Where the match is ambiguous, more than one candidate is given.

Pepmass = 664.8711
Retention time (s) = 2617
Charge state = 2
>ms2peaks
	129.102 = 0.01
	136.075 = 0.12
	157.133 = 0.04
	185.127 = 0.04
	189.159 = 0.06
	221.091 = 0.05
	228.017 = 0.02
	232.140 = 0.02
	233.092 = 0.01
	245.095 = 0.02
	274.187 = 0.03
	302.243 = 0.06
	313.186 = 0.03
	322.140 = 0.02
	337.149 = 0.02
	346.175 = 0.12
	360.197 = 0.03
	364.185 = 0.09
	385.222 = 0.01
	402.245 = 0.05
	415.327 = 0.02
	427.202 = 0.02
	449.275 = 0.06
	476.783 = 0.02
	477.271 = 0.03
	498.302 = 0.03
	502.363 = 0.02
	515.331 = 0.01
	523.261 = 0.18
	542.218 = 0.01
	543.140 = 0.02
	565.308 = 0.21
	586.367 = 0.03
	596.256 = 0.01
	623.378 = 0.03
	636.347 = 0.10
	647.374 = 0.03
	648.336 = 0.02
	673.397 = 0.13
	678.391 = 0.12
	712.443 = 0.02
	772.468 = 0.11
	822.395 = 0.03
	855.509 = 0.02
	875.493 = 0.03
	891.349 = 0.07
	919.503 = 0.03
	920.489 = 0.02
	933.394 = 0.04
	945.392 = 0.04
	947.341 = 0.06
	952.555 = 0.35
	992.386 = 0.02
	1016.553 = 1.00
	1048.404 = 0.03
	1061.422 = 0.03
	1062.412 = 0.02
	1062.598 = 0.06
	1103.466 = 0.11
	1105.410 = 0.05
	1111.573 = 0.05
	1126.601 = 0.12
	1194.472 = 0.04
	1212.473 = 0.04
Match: ALQPM[+15.9949]VSALNIR (almost certain)
Modifications: oxidation on M5 | Molecular formula: C57H101N17O17S | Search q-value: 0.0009 | From protein: Uromodulin (UMOD, P07911) | Position in protein: 438-449 | Taxon: Homo sapiens | Peptide ends: one end was not made by the enzyme | Order taken from the database: A1-L2, N10-R12
Peaks accounted for: a2 = 157.13, b2 = 185.13, b3 = 313.19, y3-NH3 = 385.22, y3 = 402.25, y4-NH3 = 498.30, y4 = 515.33, y5 = 586.37, y6 = 673.40, y7 = 772.47, y8 = 919.50, y9-CH4SO = 952.56, y9 = 1016.55, y10-H2O = 1126.60

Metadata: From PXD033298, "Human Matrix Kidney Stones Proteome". Species sampled: Homo sapiens. Sample conditions: material: kidney matrix stone; clinical group: nephrolithiasis; extract: guanidine HCl/EDTA protein extract, tryptic digest. The proteins underwent trypsin digestion. The instrument was Orbitrap Fusion.